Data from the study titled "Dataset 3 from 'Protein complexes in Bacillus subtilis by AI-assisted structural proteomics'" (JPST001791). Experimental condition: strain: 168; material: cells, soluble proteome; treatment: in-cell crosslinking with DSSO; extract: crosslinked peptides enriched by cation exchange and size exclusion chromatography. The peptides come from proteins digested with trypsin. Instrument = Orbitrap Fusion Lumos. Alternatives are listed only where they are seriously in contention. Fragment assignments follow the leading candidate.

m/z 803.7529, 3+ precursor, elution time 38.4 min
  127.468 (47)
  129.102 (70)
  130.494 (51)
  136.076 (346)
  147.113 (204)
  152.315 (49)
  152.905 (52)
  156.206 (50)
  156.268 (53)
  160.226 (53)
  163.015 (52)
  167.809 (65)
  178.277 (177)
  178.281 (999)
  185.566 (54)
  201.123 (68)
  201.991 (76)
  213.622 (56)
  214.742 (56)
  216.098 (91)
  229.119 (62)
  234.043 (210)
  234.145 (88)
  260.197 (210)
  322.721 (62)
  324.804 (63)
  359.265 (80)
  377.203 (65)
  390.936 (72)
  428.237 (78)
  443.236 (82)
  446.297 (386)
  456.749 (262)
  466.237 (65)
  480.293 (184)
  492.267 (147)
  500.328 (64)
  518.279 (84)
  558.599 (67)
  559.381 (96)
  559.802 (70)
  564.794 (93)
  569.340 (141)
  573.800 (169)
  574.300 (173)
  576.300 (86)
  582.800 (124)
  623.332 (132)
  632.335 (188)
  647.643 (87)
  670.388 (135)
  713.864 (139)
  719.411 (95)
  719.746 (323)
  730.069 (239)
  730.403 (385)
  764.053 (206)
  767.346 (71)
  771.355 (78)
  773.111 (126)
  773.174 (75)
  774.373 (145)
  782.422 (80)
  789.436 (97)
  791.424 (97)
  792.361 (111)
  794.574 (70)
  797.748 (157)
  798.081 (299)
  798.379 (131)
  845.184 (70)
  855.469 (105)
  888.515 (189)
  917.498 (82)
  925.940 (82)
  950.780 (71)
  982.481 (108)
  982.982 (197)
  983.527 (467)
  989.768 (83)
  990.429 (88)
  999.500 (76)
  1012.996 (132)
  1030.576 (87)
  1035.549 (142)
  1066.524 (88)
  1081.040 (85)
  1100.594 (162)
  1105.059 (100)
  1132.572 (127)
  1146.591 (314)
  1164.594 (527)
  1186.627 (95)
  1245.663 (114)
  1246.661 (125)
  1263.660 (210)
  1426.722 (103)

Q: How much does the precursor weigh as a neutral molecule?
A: In daltons, 2408.237, from (m/z − 1.00728) × 3.

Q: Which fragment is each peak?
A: y1 +K at 147.113; y2 +L at 260.197; y3 +V at 359.265; y4 +S at 446.297; y5 +I at 559.381; y8 +NSQ at 888.515; y9 +M[Oxidation] at 1035.549; y9 2+ at 518.279; y10 +E at 1164.594; y10 2+ at 582.800; y11 +V at 1263.660; y11 2+ at 632.335; y12 +Y at 1426.722; y12 2+ at 713.864; b5 at 569.340; b6 +T at 670.388; b8 +GQ at 855.469; b8 2+ at 428.237; b9 2+ +G at 456.749; b10 +A at 983.527; b10 2+ at 492.267; b11 +Y at 1146.591; b11 2+ at 573.800; b12 +V at 1245.663; b12 2+ at 623.332; b17 2+ at 925.940; b18 2+ +I at 982.481; y1-H2O at 129.102; y10-CH4SO at 1100.594; b11-H2O 2+ at 564.794; b20-H2O 2+ at 1066.524; precursor-CH4SO 3+ at 782.422; precursor-H2O 3+ at 797.748; precursor-NH3 3+ at 798.081; int(VT) at 201.123; int(SQ) at 216.098; int(VE) at 229.119; imm(Y) at 136.076; b11 2+ 13C at 574.300; b18 2+ 13C at 982.982; b12 13C at 1246.661

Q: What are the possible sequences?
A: RIEAVTGQGAYVEM[Oxidation]NSQISVLK (99%)

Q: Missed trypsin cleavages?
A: 1 altogether: after R1.

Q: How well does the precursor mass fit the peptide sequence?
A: m/z (calc) = 803.7529; error = 0.0 ppm.

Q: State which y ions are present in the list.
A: y1, y2, y3, y4, y5, y8, y9, y10, y11 and y12.

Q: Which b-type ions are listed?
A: b5, b6, b8, b9, b10, b11, b12, b17 and b18.